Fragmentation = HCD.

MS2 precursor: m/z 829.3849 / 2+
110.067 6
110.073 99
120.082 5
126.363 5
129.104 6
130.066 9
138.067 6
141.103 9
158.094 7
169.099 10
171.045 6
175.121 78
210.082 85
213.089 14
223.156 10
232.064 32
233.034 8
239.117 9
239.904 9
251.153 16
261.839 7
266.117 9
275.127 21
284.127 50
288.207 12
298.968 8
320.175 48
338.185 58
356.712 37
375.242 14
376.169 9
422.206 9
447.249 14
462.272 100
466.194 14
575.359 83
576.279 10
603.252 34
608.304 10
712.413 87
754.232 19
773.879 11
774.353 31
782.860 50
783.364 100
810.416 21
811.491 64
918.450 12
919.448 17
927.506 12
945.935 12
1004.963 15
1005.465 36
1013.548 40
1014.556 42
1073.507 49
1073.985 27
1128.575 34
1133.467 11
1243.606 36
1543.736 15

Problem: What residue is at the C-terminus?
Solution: Arginine (R)

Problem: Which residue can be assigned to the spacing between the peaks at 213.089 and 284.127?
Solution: The difference is 71.038, which corresponds to alanine (A), residue mass 71.037.

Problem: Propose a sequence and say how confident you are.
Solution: DPAMDDSDVHISSLR
Chance of being right: 0.99

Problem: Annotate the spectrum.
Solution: imm H at 110.073, int. PA-28 at 141.103, y1-17 at 158.094, int. PA at 169.099, y1 at 175.121, b2 at 213.089, int. HI-28 at 223.156, int. HI at 251.153, b3-18 at 266.117, b3 at 284.127, y2 at 288.207, int. HIS-18 at 320.175, int. HIS at 338.185, y3 at 375.242, y4 at 462.272, y5 at 575.359, y6 at 712.413, y7 at 811.491, y9 at 1013.548, y9 13C at 1014.556, y10 at 1128.575, y11 at 1243.606

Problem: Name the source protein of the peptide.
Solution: WD repeat and SOCS box-containing protein 2 (WSB2, Q9NYS7), residues 283 to 297.

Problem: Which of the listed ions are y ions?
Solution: y1, y2, y3, y4, y5, y6, y7, y9, y10 and y11.

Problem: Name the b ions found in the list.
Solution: b2 and b3.

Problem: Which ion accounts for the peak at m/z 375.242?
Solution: m/z: 375.242 | Ion: y3 | Description: the last 3 residues (SLR), charge 1+